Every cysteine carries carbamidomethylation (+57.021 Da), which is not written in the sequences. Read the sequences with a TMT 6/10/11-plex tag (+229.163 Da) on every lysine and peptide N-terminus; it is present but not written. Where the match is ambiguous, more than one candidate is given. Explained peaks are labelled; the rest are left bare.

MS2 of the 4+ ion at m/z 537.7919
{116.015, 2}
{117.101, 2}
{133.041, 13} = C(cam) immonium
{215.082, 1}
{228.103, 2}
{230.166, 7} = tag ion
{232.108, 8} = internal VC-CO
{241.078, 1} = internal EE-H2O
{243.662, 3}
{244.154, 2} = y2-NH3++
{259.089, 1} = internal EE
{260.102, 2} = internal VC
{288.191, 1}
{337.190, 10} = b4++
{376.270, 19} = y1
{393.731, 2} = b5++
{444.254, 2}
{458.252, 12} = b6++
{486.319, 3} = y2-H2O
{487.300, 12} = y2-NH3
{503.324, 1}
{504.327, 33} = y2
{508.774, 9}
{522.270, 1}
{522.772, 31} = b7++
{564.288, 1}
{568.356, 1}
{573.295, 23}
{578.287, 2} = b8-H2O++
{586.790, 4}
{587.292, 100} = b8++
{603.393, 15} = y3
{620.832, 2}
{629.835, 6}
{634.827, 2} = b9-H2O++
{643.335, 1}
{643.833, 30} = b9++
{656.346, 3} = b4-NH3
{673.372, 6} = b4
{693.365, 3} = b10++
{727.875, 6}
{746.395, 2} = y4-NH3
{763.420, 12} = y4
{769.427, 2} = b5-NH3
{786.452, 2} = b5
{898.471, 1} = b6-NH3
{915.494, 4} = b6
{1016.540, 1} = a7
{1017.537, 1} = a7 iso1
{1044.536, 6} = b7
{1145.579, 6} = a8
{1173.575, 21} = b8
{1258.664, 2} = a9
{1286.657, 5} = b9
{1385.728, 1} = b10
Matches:
1. RTADLEEELVCVQK, 0.99
Elemental formula: C86[13C]8H160N22[15N]2O30S
Theoretical neutral mass: 2147.1662 Da
Error: -12.9 ppm
Backbone bonds with an ion: 10 of 13
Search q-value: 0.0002
Protein: Golgb1 protein (Golgb1, B2RWW2)
Position in protein: 2635-2648
Protein's organism: Mus musculus
Residues the ladder does not order: R1-D4

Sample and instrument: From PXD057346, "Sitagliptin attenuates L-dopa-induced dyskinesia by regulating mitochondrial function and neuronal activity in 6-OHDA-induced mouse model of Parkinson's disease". Taxonomy: Mus musculus. Sample conditions: run type: fraction series; material: striatum; mixed conditions: vehicle + L-dopa and sitagliptin + L-dopa; fraction: fraction 09. Protein cleavage by trypsin. The instrument was Orbitrap Exploris 240, and the fragmentation method was HCD.